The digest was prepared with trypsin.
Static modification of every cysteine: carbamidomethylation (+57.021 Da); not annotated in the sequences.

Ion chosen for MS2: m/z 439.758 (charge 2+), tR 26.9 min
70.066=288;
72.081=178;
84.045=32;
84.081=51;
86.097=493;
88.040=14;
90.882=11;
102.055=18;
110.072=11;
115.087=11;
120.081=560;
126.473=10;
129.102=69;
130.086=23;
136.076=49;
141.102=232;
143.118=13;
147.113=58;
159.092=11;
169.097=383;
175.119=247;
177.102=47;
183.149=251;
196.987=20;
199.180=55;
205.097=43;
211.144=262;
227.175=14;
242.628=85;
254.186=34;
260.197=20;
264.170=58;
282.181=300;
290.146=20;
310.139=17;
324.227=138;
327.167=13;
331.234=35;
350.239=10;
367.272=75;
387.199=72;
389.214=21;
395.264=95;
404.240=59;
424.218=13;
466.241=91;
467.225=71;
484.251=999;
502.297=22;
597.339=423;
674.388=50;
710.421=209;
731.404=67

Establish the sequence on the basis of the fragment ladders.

With m/z 439.758 and charge 2+, the precursor has a neutral mass of 877.501 Da.

y series (read from the C-terminus; start 19.018, water plus a proton):
y1 175.119: +156.101 = R
y2 290.146: +115.027 = D
y3 387.199: +97.053 = P
y4 484.251: +97.052 = P
y5 597.339: +113.088 = L/I
y6 710.421: +113.082 = L/I
MH+ minus the last y ion: 168.09 = possibly A + P

b ions, from the N-terminus, starting at a proton (1.007):
b2 169.097: +168.090 = possibly A + P
b3 282.181: +113.084 = L/I
b4 395.264: +113.083 = L/I

The steps fix (168.090 Da)LLPPDR, where a mass stands for residues that they leave open. L stands for leucine or isoleucine, which have the same mass.

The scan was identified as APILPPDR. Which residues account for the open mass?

AP weighs 168.090, for the gap of 168.090.
Calculated mass 877.502 Da; observed 877.501 Da.

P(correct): 0.99
Annotated peaks:
  70.066 imm P
  86.097 imm L/I
  88.040 imm D
  141.102 a2
  169.097 b2
  175.119 y1
  183.149 int PI-CO
  199.180 int IL-CO
  211.144 int PI
  227.175 int IL
  242.628 y4++
  254.186 a3
  264.170 b3-H2O
  282.181 b3
  290.146 y2
  310.139 int PPD
  324.227 int PIL
  367.272 a4
  387.199 y3
  395.264 b4
  404.240 y7++
  466.241 y4-H2O
  467.225 y4-NH3
  484.251 y4
  597.339 y5
  710.421 y6